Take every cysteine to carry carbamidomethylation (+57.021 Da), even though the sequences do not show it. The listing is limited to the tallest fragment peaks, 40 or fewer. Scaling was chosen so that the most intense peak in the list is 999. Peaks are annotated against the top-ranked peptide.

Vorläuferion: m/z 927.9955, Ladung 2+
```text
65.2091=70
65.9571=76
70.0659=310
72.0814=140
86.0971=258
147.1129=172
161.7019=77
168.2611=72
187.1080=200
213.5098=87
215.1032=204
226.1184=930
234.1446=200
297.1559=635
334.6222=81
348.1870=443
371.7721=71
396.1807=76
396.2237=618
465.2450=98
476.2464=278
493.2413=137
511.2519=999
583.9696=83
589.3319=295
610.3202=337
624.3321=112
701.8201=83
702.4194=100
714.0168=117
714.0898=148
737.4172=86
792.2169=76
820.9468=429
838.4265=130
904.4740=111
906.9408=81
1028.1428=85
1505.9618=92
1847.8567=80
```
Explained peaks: y1 +K = 147.1129 | y2 +S = 234.1446 | y3 +N = 348.1870 | y4 +Q = 476.2464 | y5 +L = 589.3319 | y6 +I = 702.4194 | y8 +SD = 904.4740 | y15²⁺ = 820.9468 | b2 +DV = 215.1032 | b5 +PQA = 511.2519 | b6 +V = 610.3202 | b8 +DI = 838.4265 | b5-H2O = 493.2413 | a2 = 187.1080 | internal-PQ = 226.1184 | internal-PQA = 297.1559 | internal-VPQA = 396.2237 | internal-PQAVDI = 624.3321 | imm. P = 70.0659 | imm. V = 72.0814 | imm. L/I = 86.0971
Putative peptide: DVPQAVDILSDILQNSK
Conf.: 99%
Modifications: none | Chemical formula: C80H135N21O29 | Share of listed intensity explained: 81% | From protein: mitochondrial processing peptidase (CNAG_03507, J9VYC1) | Position in protein: 99-115 | Taxon: Cryptococcus neoformans | Neutral mass: 1853.976 Da

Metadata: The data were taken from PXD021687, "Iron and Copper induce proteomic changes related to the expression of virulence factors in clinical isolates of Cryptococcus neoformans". The specimen is from Cryptococcus neoformans VNI. Recorded for this sample: strain: clinical isolate 2807 (VNI); material: cytoplasmic protein extract of yeast cells; medium: minimal medium. The protease used was trypsin. For these measurements the instrument was Q Exactive HF.